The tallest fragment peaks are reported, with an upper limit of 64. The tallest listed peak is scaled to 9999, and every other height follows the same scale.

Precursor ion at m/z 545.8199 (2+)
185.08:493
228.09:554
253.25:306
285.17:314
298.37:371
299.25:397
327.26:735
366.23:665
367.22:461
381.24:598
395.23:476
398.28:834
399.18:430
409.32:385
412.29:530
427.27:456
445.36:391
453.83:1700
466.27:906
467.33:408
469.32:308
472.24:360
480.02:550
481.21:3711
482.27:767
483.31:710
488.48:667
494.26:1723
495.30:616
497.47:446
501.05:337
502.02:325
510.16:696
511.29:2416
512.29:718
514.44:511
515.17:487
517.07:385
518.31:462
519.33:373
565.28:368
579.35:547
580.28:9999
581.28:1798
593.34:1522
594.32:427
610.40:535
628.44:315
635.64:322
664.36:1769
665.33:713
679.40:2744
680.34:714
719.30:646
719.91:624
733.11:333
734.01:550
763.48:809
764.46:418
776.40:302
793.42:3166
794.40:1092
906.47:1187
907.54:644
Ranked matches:
1) ALLNVVDNAR[Label:13C(6)] 0.99
Precursor error: +1.3 ppm; Share of listed intensity explained: 64%; Cleavages seen: 6 of 9; Taxon: Homo sapiens
Fragment ions: 366.23 y3+ | 481.21 y4+ | 580.28 y5+ | 679.40 y6+ | 793.42 y7+ | 906.47 y8+ | 453.83 y8++ | 185.08 b2+ | 412.29 b4+ | 511.29 b5+ | 610.40 b6+ | 776.40 y7-NH3+ | 395.23 b4-NH3+ | 494.26 b5-NH3+ | 593.34 b6-NH3+ | 482.27 y4+ isotope | 495.30 b5-NH3+ isotope | 512.29 b5+ isotope | 581.28 y5+ isotope | 594.32 b6-NH3+ isotope | 680.34 y6+ isotope | 794.40 y7+ isotope | 907.54 y8+ isotope

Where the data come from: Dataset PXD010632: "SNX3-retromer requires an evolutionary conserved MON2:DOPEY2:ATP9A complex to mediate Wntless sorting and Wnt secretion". Derived from Homo sapiens. Recorded for this sample: strain: RPE-1; material: cell lysate; extract: GFP nanotrap immunoprecipitation; silac channels: GFP (light), GFP-SNX3 (medium), GFP-SNX12 (heavy). The proteins were cleaved with trypsin. Recorded with CID fragmentation (instrument: LTQ Orbitrap Velos). Expect fragment mass errors of up to 0.5 m/z.